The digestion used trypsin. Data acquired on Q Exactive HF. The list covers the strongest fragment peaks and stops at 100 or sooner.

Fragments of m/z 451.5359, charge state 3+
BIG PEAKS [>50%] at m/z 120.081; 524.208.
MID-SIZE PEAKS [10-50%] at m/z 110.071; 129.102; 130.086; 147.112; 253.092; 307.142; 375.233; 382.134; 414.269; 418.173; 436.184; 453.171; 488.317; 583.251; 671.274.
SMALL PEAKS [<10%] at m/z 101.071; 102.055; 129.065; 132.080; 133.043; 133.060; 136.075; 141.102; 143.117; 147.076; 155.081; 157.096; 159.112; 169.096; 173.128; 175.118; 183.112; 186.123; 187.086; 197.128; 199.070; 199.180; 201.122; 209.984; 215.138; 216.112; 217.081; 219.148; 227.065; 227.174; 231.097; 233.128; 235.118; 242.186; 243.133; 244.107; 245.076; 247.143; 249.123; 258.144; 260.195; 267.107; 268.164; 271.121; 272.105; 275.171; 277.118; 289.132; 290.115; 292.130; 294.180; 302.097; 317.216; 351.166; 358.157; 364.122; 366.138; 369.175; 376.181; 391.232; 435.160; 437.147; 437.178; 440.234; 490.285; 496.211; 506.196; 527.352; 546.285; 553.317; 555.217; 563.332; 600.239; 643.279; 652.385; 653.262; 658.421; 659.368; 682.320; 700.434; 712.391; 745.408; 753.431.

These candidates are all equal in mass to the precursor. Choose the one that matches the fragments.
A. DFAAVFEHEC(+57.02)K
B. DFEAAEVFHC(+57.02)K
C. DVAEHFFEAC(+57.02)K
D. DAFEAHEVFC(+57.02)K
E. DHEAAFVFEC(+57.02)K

DHEAAFVFEC(+57.02)K, listed as E.

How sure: 0.99
Assigned peaks: [(102.055, "Imm-E"), (110.071, "Imm-H"), (120.081, "Imm-F"), (129.102, "y1-H2O"), (130.086, "y1-NH3"), (133.043, "Imm-C(cam)"), (147.112, "y1"), (219.148, "FV-CO internal"), (247.143, "FV internal"), (249.123, "FE-CO internal"), (253.092, "b2"), (267.107, "HE internal"), (277.118, "FE internal"), (289.132, "y2-H2O"), (290.115, "y2-NH3"), (292.130, "y4^2+"), (307.142, "y2"), (364.122, "b3-H2O"), (382.134, "b3"), (418.173, "y3-H2O"), (435.160, "b4-H2O"), (436.184, "y3"), (437.147, "FEC(+57.02) internal"), (453.171, "b4"), (496.211, "a5"), (506.196, "b5-H2O"), (524.208, "b5"), (583.251, "y4"), (643.279, "a6"), (653.262, "b6-H2O"), (671.274, "b6"), (682.320, "y5")]
Likely co-fragmented peptide: EDGIISLR/2 at m/z 451.75, with y1 175.118, b2 245.076, b3 302.097, y3 375.233, y4 488.317, y6 658.421